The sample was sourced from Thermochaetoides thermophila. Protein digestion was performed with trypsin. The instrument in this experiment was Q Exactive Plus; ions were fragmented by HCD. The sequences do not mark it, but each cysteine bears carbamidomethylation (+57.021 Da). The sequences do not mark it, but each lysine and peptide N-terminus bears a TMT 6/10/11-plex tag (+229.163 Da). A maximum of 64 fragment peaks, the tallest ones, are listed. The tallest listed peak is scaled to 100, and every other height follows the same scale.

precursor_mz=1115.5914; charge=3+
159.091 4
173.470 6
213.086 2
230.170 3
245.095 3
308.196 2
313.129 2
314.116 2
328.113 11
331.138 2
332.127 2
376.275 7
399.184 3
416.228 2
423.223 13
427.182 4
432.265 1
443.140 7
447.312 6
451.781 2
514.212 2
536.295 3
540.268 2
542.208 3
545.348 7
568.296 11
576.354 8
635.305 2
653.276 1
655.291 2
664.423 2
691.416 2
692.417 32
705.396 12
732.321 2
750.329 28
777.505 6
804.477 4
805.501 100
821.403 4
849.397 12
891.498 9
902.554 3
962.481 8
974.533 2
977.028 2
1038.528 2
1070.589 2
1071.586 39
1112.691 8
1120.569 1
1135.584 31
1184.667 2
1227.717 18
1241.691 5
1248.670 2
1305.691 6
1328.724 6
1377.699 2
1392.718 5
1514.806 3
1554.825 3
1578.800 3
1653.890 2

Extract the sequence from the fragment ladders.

Precursor neutral mass is 3343.752 Da (m/z 1115.5914, charge state 3+).

y series, C-terminal residue first, counted from water plus a proton (19.018):
y1 376.275: +357.257 = K(+229.16)
y2 447.312: +71.037 = A
y3 576.354: +129.042 = E
y4 705.396: +129.042 = E
y6 891.498: +186.102 = possibly S + V
y7 1038.528: +147.030 = M(+15.99)
y8 1135.584: +97.056 = P
y9 1248.670: +113.086 = L/I
y10 1305.691: +57.021 = G
y11 1392.718: +87.027 = S
y12 1578.800: +186.082 = W
Taking the last y ion from MH+ leaves 1765.96 = a gap that this step does not resolve

Start at 1.007 (a proton) and follow the b series from the N-terminus:
b2 432.265: +431.258 = possibly A + M, or T + T, after taking off the terminal +229.16
b3 545.348: +113.083 = L/I
b4 692.417: +147.069 = F
b5 805.501: +113.084 = L/I
b6 902.554: +97.053 = P
b8 1112.691: +210.137 = possibly L/I + P
b9 1227.717: +115.026 = D
b? 1554.825: +327.108 = a gap that this step does not resolve
b? 1653.890: +99.065 = V

The complement of y 1578.800 lies 113.08 from b 1653.890: L/I

That gives [gap 431.258]LFLP[gap 210.137]D[gap 327.108]VLWSGLPM[Oxidation][gap 186.102]EEAK; these steps do not settle the rest. Read L as L or I.

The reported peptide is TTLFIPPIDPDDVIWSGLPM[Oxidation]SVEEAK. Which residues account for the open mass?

[TMT6plex]-TT accounts for the 431.258 gap (calc. 431.258).
PI accounts for the 210.137 gap (calc. 210.137).
PDD accounts for the 327.108 gap (calc. 327.107).
SV accounts for the 186.102 gap (calc. 186.100).
Whole peptide: calculated 3343.767 Da, measured 3343.752.

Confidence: 99%
Assigned peaks:
b5	805.501
y8-64	1071.586
b4	692.417
y8	1135.584
b9	1227.717
int. PPID	423.223
y4	705.396
y8^2	568.296
int. DPD	328.113
y6	891.498
y3	576.354
b8	1112.691
y1	376.275
int. DPDD	443.140
b3	545.348
y10	1305.691
y2	447.312
y11-64	1328.724
a5	777.505
y10-64	1241.691
y11	1392.718
int. PDDV	427.182
imm(W)	159.091
y12-64	1514.806
int. PM[Oxidation]	245.095
y8-64^2	536.295
b6	902.554
y12	1578.800
tag ion	230.170
b12	1554.825
int. WSG-18	313.129
a4	664.423
int. WSG	331.138
int. PPIDPD	635.305
y9	1248.670
y7-64	974.533
int. PM[Oxidation]S	332.127
b13	1653.890
int. PDDVI	540.268
y7	1038.528
y9-64	1184.667
int. PM[Oxidation]S-18	314.116
int. IPP	308.196
int. DP	213.086
int. PIDPDD	653.276
b2	432.265